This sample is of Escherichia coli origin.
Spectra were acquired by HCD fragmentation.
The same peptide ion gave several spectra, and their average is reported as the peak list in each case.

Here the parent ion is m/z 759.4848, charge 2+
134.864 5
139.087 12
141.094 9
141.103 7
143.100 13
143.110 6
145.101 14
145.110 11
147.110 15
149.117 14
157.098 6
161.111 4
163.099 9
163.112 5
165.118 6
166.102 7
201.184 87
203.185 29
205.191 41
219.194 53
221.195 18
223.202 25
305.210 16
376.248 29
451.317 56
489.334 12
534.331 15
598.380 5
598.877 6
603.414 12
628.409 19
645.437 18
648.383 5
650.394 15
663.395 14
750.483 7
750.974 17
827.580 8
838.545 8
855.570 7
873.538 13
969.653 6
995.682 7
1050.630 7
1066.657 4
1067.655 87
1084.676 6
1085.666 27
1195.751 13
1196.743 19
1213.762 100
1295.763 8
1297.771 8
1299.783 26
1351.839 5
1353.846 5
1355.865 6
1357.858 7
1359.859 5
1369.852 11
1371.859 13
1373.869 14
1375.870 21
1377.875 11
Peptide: [iTRAQ8plex]-ALRPLPDK[iTRAQ8plex]
Conf.: 99%
PTMs: an iTRAQ 8-plex tag on the N-terminus and an iTRAQ 8-plex tag on K8 | Calculated monoisotopic mass: 1516.9551 Da | Share of listed intensity explained: 31% | Backbone bonds with an ion: 5 of 7 | Residues whose order the peaks leave open: P4-L5, P6-D7
Marked peaks:
305.210: cleaved tag
376.248: b1
451.317: y1
489.334: b2
534.331: b7²⁺
628.409: b3-NH3
645.437: b3
663.395: y3
750.483: prec-H2O²⁺
750.974: prec-NH3²⁺
827.580: a5
838.545: b5-NH3
855.570: b5
873.538: y5
1050.630: b7-NH3
1067.655: b7